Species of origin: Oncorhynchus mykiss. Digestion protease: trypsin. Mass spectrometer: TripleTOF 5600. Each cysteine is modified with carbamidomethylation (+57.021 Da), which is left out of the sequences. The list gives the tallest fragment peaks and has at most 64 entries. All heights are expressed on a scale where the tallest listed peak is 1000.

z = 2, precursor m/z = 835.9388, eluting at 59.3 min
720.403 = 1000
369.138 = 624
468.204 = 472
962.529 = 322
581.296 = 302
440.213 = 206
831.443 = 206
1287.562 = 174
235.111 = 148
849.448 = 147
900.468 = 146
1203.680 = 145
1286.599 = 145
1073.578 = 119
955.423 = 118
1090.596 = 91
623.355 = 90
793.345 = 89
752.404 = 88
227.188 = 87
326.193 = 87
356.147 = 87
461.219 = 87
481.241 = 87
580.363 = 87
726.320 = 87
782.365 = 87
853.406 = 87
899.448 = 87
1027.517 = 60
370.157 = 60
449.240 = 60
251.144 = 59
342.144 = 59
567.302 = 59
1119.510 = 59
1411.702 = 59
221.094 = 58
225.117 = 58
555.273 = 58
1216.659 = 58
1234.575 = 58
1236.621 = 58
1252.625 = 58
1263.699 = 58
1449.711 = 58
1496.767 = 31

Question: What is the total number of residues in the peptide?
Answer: It contains 14 residues.

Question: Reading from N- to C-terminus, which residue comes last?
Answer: K, lysine.

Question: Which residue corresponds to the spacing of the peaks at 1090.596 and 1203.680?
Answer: The spacing comes out at 113.084. That corresponds to leucine or isoleucine (L/I), residue mass 113.084.

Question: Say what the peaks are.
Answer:
y5: 623.36
y6: 720.40
y7: 849.45
y8: 962.53
y9: 1090.60
y10: 1203.68
b3: 369.14
b4: 468.20
b5: 581.30
b12: 1411.70
y7-H2O: 831.44
y9-NH3: 1073.58
a4: 440.21
int EPPH: 461.22

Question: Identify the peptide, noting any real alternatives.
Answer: (pyro)-QEQVLQLEPPHELK
Confidence in the match: confident
Other possibilities: none close

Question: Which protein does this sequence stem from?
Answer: MSP domain-containing protein (LOC110492343, A0A060VMJ1), residues 4 to 17 (shared; other genes: 1).

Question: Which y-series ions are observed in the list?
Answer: y5, y6, y7, y8, y9 and y10.

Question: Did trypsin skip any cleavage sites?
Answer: No missed cleavages.

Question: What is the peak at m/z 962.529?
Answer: You are looking at y8 at m/z 962.529, which corresponds to the last 8 residues (LEPPHELK), charge 1+.